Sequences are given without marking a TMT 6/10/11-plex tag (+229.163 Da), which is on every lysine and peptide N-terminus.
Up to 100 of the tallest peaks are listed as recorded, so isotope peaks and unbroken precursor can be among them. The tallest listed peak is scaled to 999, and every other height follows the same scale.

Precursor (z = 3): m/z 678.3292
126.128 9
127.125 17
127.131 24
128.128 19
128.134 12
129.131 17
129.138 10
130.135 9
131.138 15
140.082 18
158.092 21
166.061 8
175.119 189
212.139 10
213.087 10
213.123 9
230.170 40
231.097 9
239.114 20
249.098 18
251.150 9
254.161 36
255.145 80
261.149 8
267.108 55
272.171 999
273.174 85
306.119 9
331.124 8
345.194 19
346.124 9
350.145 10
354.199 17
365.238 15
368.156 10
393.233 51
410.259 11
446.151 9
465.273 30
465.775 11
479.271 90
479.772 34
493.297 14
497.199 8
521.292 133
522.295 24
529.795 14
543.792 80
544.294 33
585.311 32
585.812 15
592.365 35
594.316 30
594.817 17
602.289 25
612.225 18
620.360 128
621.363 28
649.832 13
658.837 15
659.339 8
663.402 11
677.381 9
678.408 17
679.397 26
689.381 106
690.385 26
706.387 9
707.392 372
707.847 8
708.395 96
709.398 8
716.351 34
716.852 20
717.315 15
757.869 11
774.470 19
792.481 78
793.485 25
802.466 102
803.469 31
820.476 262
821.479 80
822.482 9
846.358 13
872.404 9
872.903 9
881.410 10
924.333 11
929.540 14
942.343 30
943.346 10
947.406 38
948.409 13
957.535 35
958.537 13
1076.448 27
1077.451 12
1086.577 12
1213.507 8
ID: YQVSIHETEDTNDPR
Certainty: confident
Elemental formula: C83[13C]4H134N23[15N]O32 | Mass error: -2.1 ppm | Backbone bonds with an ion: 12 of 14 | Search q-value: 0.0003 | Measured neutral mass: 2031.966 Da | Stretches of unproven order: T11-D13
Matched peaks: [(175.119, "y1"), (272.171, "y2"), (602.289, "y5"), (717.315, "y6"), (846.358, "y7"), (947.406, "y8"), (1076.448, "y9"), (1213.507, "y10"), (393.233, "b1"), (521.292, "b2"), (620.360, "b3"), (707.392, "b4"), (820.476, "b5"), (957.535, "b6"), (479.271, "b6++"), (1086.577, "b7"), (543.792, "b7++"), (594.316, "b8++"), (658.837, "b9++"), (716.351, "b10++"), (881.410, "b13++"), (158.092, "y1-NH3"), (254.161, "y2-H2O"), (255.145, "y2-NH3"), (689.381, "b4-H2O"), (802.466, "b5-H2O"), (585.311, "b8-H2O++"), (649.832, "b9-H2O++"), (757.869, "b11-H2O++"), (872.404, "b13-H2O++"), (365.238, "a1"), (493.297, "a2"), (592.365, "a3"), (679.397, "a4"), (792.481, "a5"), (929.540, "a6"), (213.087, "int DP"), (231.097, "int ET"), (239.114, "int HE-CO"), (249.098, "int HE-H2O"), (251.150, "int IH"), (267.108, "int HE"), (331.124, "int DTN"), (346.124, "int TED"), (350.145, "int HET-H2O"), (368.156, "int HET"), (446.151, "int DTND"), (497.199, "int HETE"), (230.170, "tag ion"), (126.128, "tag reporter"), (127.125, "tag reporter"), (127.131, "tag reporter"), (128.128, "tag reporter"), (128.134, "tag reporter"), (129.131, "tag reporter"), (129.138, "tag reporter"), (130.135, "tag reporter"), (131.138, "tag reporter"), (273.174, "y2 isotope"), (479.772, "b6++ isotope"), (522.295, "b2 isotope"), (544.294, "b7++ isotope"), (585.812, "b8-H2O++ isotope"), (594.817, "b8++ isotope"), (621.363, "b3 isotope"), (659.339, "b9++ isotope"), (690.385, "b4-H2O isotope"), (708.395, "b4 isotope"), (709.398, "b4 2nd isotope"), (716.852, "b10++ isotope"), (793.485, "a5 isotope"), (803.469, "b5-H2O isotope"), (821.479, "b5 isotope"), (822.482, "b5 2nd isotope"), (872.903, "b13-H2O++ isotope"), (948.409, "y8 isotope"), (958.537, "b6 isotope"), (1077.451, "y9 isotope")]

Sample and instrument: The biological material was derived from Drosophila melanogaster. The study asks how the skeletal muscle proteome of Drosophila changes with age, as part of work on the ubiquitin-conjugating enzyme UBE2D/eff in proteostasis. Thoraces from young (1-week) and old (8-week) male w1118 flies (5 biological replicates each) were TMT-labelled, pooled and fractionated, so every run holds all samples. Digestion was done with trypsin. The measurements used Orbitrap Fusion as the mass spectrometer and HCD for fragmentation.